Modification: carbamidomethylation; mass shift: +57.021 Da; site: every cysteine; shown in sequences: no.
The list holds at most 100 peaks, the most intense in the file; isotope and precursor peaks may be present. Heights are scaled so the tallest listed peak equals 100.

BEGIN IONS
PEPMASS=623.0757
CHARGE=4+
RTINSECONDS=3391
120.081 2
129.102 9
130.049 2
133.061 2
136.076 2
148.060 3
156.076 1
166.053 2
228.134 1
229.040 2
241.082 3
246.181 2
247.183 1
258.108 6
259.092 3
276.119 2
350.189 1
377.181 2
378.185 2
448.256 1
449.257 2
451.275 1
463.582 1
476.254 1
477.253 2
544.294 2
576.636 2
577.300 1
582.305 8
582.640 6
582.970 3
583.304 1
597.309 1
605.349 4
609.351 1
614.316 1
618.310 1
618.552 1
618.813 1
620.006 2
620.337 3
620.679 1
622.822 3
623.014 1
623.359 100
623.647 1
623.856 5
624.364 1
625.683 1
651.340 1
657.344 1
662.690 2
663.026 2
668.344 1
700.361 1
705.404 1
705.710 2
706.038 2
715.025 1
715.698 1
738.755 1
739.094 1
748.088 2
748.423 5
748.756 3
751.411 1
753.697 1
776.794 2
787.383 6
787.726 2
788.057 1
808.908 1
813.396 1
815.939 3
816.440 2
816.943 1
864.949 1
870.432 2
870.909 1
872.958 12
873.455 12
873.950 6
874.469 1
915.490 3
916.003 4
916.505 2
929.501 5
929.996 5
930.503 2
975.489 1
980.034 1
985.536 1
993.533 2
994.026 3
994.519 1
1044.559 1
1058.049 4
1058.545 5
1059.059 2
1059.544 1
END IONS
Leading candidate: KSGPFGSRRSSAIGIENIQEVQE (90%)
PTMs: none | Monoisotopic mass: 2488.2670 Da | Mass error: +2.7 ppm | Intensity explained: 35% | Protein match: Rap1 GTPase-activating protein 1 (RAP1GAP, P47736) | Position in protein: 489-511 | Organism: Homo sapiens | Order not shown by the fragments: K1-G14
Assignments:
Imm-F	120.081
y1-H2O+	130.049
y1+	148.060
y2-H2O+	258.108
y2-NH3+	259.092
y2+	276.119
b14+++	463.582
b16+++	544.294
b17+++	582.305
b17+++ isotope	582.640
b17+++ 2nd isotope	582.970
b17+++ 3rd isotope	583.304
precursor-NH3++++	618.813
b18+++	620.006
b18+++ isotope	620.337
b19+++	662.690
b19+++ isotope	663.026
b20+++	705.710
b20+++ isotope	706.038
b15++	751.411
b16++	815.939
b16++ isotope	816.440
b16++ 2nd isotope	816.943
b17++	872.958
b17++ isotope	873.455
b17++ 2nd isotope	873.950
b18++	929.501
b18++ isotope	929.996
b18++ 2nd isotope	930.503
b19++	993.533
b19++ isotope	994.026
b19++ 2nd isotope	994.519
b20++	1058.049
b20++ isotope	1058.545

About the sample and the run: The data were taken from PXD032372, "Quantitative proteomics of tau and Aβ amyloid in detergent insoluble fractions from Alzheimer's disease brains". Derived from Homo sapiens. Conditions of this sample: material: frontal cortex; clinical group: Alzheimer's disease. Proteolysis was carried out with Lys-N. MS instrument: Orbitrap Eclipse | fragmentation: HCD.